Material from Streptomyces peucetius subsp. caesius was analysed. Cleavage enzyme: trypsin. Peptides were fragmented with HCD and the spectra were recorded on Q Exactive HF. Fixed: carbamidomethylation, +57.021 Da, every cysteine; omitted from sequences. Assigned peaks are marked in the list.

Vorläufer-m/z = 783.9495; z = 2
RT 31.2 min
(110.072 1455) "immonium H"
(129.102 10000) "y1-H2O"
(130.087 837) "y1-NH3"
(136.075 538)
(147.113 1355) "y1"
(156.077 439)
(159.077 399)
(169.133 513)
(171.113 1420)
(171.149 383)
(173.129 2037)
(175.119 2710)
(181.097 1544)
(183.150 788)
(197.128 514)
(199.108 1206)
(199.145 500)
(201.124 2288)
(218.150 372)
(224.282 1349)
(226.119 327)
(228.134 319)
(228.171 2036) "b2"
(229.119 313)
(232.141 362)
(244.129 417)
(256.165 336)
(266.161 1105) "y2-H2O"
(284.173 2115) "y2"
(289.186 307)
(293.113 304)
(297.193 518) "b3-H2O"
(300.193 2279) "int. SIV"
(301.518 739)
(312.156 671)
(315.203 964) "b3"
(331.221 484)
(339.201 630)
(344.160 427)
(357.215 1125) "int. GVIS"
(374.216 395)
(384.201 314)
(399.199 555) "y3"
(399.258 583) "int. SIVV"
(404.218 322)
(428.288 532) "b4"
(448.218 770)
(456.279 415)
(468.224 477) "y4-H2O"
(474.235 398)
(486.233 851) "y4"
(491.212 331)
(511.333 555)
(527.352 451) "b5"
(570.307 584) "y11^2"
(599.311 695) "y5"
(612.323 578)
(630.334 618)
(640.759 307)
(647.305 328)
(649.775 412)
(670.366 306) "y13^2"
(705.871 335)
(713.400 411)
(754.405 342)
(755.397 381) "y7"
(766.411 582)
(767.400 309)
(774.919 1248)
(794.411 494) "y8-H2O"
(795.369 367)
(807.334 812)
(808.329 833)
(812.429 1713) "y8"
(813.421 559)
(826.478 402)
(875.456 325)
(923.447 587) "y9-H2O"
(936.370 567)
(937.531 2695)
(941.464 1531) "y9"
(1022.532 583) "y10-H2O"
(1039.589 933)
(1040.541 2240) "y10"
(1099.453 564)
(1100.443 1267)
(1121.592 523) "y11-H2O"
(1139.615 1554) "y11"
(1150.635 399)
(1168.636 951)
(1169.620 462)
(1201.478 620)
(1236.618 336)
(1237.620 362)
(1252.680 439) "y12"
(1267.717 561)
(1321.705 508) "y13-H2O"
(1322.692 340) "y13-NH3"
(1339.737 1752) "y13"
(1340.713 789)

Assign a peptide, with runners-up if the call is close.
VKSIVVEGGVISDHK
Match probability: 99%

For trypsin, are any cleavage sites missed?
Number missed: 1, directly after K2.

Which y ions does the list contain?
y1, y2, y3, y4, y5, y7, y8, y9, y10, y11, y12 and y13.